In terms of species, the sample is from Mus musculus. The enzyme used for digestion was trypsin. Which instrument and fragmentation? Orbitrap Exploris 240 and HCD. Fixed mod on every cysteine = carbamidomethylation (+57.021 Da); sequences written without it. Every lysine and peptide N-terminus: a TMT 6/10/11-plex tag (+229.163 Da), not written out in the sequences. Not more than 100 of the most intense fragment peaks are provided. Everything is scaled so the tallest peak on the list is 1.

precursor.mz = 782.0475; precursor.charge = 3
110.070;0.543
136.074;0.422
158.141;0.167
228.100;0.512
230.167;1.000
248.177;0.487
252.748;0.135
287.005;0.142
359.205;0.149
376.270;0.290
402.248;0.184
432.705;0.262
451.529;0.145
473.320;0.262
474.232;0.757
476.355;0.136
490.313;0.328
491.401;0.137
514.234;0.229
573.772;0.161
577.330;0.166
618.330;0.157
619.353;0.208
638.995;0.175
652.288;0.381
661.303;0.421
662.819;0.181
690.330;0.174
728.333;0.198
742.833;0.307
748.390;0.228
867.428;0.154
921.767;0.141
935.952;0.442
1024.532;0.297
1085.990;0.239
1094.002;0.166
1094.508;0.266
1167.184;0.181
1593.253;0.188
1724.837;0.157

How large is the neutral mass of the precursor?
2343.121 Da, found by subtracting 1.00728 from the m/z and multiplying the difference by 3.

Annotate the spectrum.
* 110.070 = immonium H
* 136.074 = immonium Y
* 230.167 = cleaved tag
* 359.205 = b1
* 376.270 = y1
* 432.705 = b6-NH3++
* 474.232 = b2
* 490.313 = y2
* 514.234 = b7-NH3++
* 619.353 = y3
* 652.288 = b9-NH3++
* 748.390 = y4
* 867.428 = y12++
* 935.952 = y13++
* 1024.532 = y6

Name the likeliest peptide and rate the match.
EDHGRGYFEYIEENK
Confidence: very strong
Other candidates: none close

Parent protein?
Heterogeneous nuclear ribonucleoprotein U (Hnrnpu, Q8VEK3), residues 227 to 241.

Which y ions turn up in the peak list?
y1, y2, y3, y4, y6, y12 and y13.

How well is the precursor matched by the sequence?
The deviation from the calculated m/z of 782.0585 is -14.1 ppm.

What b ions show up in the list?
b1 and b2.